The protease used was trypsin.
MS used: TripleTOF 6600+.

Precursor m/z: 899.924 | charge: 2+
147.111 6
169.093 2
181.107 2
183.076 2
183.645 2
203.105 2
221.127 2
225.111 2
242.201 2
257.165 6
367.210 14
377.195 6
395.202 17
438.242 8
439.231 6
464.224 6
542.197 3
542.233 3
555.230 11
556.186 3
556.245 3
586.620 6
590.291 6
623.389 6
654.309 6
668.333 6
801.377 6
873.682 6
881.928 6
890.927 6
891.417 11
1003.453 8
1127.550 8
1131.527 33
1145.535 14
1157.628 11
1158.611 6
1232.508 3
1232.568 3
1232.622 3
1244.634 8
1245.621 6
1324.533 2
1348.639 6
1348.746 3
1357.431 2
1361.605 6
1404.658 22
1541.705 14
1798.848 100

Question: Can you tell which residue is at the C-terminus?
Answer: It is lysine (K).

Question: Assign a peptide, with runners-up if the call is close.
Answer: GSLHC[Carbamidomethyl]IGATTFSEYQK [very high]

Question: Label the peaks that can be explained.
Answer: 1131.527 [y(10)], 1404.658 [y(12)], 395.202 [b(4)], 367.210 [a(4)], 1145.535 [b(11)], 1541.705 [y(13)], 555.230 [b(5)], 891.417 [precursor-NH3^2], 438.242 [y(3)], 1003.453 [y(8)], 1127.550 [b(11)-H2O], 1244.634 [y(11)], 147.111 [y(1)], 377.195 [b(4)-H2O], 654.309 [y(5)], 801.377 [y(6)], 890.927 [precursor-H2O^2], 1361.605 [b(13)], 1232.568 [b(12)]